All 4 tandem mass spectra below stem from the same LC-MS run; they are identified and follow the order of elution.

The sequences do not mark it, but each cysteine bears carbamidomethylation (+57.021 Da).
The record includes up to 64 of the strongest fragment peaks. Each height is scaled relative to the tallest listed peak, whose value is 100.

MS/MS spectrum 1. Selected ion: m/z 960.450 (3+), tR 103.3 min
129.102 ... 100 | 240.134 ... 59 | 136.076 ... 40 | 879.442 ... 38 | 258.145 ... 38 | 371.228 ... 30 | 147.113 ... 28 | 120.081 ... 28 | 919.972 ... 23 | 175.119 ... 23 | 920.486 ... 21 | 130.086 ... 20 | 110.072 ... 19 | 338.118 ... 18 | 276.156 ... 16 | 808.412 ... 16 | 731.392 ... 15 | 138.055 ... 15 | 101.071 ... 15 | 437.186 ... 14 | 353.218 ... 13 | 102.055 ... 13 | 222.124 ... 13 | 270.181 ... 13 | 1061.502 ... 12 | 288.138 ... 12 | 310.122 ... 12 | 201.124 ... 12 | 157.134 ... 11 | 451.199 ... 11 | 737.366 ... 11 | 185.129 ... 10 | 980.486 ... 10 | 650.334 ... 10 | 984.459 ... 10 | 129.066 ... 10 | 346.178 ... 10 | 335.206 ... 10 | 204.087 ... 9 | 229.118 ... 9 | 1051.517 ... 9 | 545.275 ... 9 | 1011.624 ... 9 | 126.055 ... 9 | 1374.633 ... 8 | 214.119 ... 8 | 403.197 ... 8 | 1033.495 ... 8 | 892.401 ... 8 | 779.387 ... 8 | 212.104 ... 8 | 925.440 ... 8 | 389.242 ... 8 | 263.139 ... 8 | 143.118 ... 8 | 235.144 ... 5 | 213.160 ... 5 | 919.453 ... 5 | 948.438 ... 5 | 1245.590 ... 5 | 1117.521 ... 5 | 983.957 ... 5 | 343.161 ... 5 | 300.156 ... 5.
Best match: (ac)-EKLCYVALDFEQEMAMAASSSSLEK
How sure: probable
Not ruled out: none in contention
Modifications: acetylation on the N-terminus; Molecular formula: C123H195N29O44S3; Theoretical neutral mass: 2878.3075 Da; Bond coverage: 8 of 24; Neutral mass: 2878.328 Da
Fragment annotation:
101.071	Q immonium
102.055	E immonium
120.081	F immonium
129.102	y1-H2O
130.086	y1-NH3
136.076	Y immonium
147.113	y1
258.145	y2-H2O
276.156	y2
300.156	b2
371.228	y3-H2O
389.242	y3
437.186	int. LCY
650.334	y6
737.366	y7
808.412	y8
879.442	y9
1117.521	b9-NH3

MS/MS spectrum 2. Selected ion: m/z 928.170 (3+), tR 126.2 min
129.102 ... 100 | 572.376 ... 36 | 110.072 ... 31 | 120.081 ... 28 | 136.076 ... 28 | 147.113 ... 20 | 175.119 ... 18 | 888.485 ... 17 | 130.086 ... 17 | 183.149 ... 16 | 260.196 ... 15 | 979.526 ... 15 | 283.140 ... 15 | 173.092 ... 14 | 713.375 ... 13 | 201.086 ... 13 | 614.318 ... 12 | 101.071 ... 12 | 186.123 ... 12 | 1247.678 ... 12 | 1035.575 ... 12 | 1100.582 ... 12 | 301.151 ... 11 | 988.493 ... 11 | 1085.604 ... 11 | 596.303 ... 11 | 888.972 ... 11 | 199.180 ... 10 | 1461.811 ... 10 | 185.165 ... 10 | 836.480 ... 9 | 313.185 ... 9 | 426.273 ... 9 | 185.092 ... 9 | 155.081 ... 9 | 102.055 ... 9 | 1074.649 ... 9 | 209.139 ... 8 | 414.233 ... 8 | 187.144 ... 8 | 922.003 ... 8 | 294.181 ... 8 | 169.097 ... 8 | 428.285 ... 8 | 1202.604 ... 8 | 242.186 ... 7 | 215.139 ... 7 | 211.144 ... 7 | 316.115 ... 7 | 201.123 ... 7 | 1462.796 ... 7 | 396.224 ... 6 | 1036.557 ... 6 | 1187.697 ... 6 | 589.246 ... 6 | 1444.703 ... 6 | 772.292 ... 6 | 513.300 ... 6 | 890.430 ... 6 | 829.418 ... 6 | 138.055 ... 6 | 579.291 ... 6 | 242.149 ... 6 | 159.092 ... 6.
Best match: AEN(deam)GKLVINGNPITIFQERDPSKIK
How sure: probable
Not ruled out: none in contention
Modifications: deamidation on N3; Molecular formula: C123H204N34O39; Theoretical neutral mass: 2781.5025 Da; Bond coverage: 11 of 24; Neutral mass: 2781.488 Da
Fragment annotation:
101.071	Q immonium
102.055	E immonium
120.081	F immonium
129.102	y1-H2O
130.086	y1-NH3
147.113	y1
173.092	a2
201.086	b2
242.186	y2-H2O
260.196	y2
301.151	int. N(deam)GK
313.185	int. PSK
316.115	b3
414.233	int. N(deam)GKL
426.273	int. PSKI
572.376	y5
596.303	b6-H2O
614.318	b6
713.375	b7
836.480	y14^2+
922.003	y16^2+
979.526	b10-H2O
1035.575	y18^2+
1247.678	y10
1461.811	y12

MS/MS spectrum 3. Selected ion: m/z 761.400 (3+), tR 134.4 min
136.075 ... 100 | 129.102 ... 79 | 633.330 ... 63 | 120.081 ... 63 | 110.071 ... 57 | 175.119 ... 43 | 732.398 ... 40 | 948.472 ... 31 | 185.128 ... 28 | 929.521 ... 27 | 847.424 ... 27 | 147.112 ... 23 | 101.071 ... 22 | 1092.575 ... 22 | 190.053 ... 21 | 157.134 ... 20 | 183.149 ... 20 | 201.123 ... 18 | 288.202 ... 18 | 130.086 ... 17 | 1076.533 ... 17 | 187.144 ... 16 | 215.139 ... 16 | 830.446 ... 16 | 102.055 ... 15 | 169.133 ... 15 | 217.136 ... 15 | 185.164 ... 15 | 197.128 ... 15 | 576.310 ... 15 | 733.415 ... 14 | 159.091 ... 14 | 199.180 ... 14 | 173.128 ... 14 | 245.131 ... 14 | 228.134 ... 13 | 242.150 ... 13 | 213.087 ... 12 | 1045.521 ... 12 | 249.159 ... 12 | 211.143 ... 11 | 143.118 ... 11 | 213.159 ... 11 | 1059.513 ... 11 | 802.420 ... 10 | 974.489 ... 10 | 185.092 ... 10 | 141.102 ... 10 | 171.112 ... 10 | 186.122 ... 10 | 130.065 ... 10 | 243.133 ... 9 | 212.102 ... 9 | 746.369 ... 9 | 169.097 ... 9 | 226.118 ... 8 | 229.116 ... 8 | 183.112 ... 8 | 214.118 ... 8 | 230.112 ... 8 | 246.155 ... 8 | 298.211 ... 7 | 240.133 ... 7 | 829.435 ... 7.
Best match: KAAQLGFGGVYIQTDVGGSGLSR isolated at M+1
How sure: probable
Not ruled out: none in contention
Modifications: none; Molecular formula: C100H161N29O32; Theoretical neutral mass: 2280.1862 Da; Bond coverage: 10 of 22; Neutral mass: 2281.178 Da (M+1 peak)
Fragment annotation:
101.071	Q immonium
120.081	F immonium
136.075	Y immonium
143.118	int. LG-CO
171.112	int. LG
173.128	int. LS-CO
175.119	y1
183.112	b2-NH3
201.123	int. LS
212.102	int. QT-H2O
214.118	int. GGV
230.112	int. QT
242.150	int. QL
576.310	y6
633.330	y7
732.398	y8
746.369	y15-NH3^2+
830.446	b9
847.424	y9
929.521	b10
948.472	y10
1045.521	b22-NH3^2+
1059.513	y11-NH3
1076.533	y11
1092.575	b11

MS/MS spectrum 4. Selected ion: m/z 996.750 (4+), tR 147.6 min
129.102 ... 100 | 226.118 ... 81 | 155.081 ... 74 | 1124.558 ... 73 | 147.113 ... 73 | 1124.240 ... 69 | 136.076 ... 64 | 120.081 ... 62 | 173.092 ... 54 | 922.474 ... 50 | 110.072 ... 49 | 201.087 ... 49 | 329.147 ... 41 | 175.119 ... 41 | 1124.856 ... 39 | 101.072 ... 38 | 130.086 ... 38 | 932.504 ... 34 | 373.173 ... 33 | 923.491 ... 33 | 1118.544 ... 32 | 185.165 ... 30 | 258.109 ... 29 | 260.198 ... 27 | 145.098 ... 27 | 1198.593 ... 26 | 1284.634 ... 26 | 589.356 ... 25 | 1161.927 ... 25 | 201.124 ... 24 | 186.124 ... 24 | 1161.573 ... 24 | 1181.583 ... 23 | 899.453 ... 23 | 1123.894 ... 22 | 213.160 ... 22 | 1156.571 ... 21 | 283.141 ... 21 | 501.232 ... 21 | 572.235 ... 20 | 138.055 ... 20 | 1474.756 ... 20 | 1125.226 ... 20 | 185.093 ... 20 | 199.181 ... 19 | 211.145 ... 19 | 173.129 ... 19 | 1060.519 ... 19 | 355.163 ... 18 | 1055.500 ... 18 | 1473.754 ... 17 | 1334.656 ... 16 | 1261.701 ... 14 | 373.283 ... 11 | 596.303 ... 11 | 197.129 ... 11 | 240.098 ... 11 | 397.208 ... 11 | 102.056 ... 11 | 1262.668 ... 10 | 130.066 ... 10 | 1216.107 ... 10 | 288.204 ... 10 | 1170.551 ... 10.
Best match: ATAEQISSQTGNKVHAIQCDVRDPDMVQNTVSELIK isolated at M+1
How sure: probable
Not ruled out: none in contention
Modifications: only the fixed ones; Molecular formula: C165H276N50O60S2; Theoretical neutral mass: 3981.9524 Da; Bond coverage: 12 of 35; Neutral mass: 3982.971 Da (M+1 peak)
Fragment annotation:
101.072	Q immonium
102.056	E immonium
110.072	H immonium
129.102	y1-H2O
130.086	y1-NH3
145.098	a2
147.113	y1
155.081	b2-H2O
173.092	b2
226.118	b3-H2O
260.198	y2
329.147	int. AEQ
355.163	b4-H2O
373.173	b4
373.283	y3
501.232	b5
589.356	y5
596.303	b6-H2O
922.474	y16^2+
1123.894	y30^3+
1161.573	y31^3+
1170.551	b12-H2O
1216.107	y21^2+
1284.634	y22^2+
1473.754	y13
1474.756	y26-H2O^2+

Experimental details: Origin (species): Homo sapiens. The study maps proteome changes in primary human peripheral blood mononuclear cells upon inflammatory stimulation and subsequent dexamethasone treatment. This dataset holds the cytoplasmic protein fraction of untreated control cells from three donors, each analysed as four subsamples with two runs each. The digesting enzyme was trypsin. Fragmentation = HCD.